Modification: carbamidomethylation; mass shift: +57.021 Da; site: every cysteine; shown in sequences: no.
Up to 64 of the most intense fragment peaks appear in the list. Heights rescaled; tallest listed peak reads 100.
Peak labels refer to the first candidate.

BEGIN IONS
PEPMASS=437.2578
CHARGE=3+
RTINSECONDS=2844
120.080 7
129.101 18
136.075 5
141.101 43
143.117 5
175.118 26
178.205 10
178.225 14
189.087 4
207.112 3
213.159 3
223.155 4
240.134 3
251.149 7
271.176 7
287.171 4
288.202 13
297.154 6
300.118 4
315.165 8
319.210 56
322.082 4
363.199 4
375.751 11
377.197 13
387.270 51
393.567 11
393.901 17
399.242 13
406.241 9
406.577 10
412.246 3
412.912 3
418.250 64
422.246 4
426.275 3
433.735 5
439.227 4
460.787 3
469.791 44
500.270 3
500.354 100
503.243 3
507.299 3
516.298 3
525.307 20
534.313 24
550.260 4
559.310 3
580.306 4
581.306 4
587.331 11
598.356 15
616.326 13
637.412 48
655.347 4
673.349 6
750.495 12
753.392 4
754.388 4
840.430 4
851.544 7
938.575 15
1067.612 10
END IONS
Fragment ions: 175.118 [y(1) +R], 288.202 [y(2) +L], 387.270 [y(3) +V], 500.354 [y(4) +L], 637.412 [y(5) +H], 319.210 [y(5)²⁺], 750.495 [y(6) +L], 375.751 [y(6)²⁺], 851.544 [y(7) +T], 426.275 [y(7)²⁺], 938.575 [y(8) +S], 469.791 [y(8)²⁺], 1067.612 [y(9) +E], 534.313 [y(9)²⁺], 673.349 [b(5)], 271.176 [y(2)-NH3], 460.787 [y(8)-H2O²⁺], 525.307 [y(9)-H2O²⁺], 189.087 [int ST], 213.159 [int LV], 223.155 [int LH-CO], 251.149 [int LH], 439.227 [int STLH]
Match: K[GG]ESTLHLVLR
Certainty: very strong, 99%
Theoretical neutral mass: 1308.7514 Da | Precursor mass error: +0.1 ppm | Matched intensity: 56% | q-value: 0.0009 | Neutral mass: 1308.752 Da | Stretches of unproven order: none

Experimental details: Sample species: Homo sapiens. The sample: strain: HEK293T; material: cells; genotype: mysterin ATPase mutant (K2426A/K2775A) overexpression; extract: K-ε-GG ubiquitin remnant peptide enrichment. Enzymatic digestion was performed using trypsin. The spectra come from Orbitrap Fusion Lumos, and fragmentation was by HCD.